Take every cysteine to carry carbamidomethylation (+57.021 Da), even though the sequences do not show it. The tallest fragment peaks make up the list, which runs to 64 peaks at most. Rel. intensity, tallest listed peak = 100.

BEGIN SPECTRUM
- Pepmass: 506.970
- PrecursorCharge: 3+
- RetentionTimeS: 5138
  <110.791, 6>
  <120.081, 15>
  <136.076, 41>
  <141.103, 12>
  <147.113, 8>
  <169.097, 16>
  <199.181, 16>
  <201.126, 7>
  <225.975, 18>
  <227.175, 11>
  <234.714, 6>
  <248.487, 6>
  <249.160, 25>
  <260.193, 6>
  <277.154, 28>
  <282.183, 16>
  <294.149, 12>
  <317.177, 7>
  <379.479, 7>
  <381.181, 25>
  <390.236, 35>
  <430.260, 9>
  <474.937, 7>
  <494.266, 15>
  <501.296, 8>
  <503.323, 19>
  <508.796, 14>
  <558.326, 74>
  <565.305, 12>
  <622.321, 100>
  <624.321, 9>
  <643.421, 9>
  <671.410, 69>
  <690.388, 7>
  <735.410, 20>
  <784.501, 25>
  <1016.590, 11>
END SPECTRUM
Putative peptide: YLLLPALLGALSM[Oxidation]K
Probability: 99%
Calculated monoisotopic mass: 1517.8891 Da | Matched intensity: 86% | Cleavages seen: 11 of 13 | Taxon: Scophthalmus maximus | Observed mass: 1517.888 Da
Peaks accounted for: Imm-Y 136.076, internal PA-CO 141.103, y1+ 147.113, internal PA 169.097, internal LL-CO 199.181, internal LS 201.126, internal LL 227.175, a2+ 249.160, b2+ 277.154, internal LPA 282.183, y2+ 294.149, y3+ 381.181, b3+ 390.236, y4+ 494.266, p-NH3+++ 501.296, b4+ 503.323, y10++ 508.796, y6-CH4SO+ 558.326, y5+ 565.305, y6+ 622.321, a6+ 643.421, b6+ 671.410, y7+ 735.410, b7+ 784.501, y10+ 1016.590

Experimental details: The analysed material came from Scophthalmus maximus. Proteins were subjected to digestion with trypsin. Run on Q Exactive HF, fragmented with HCD.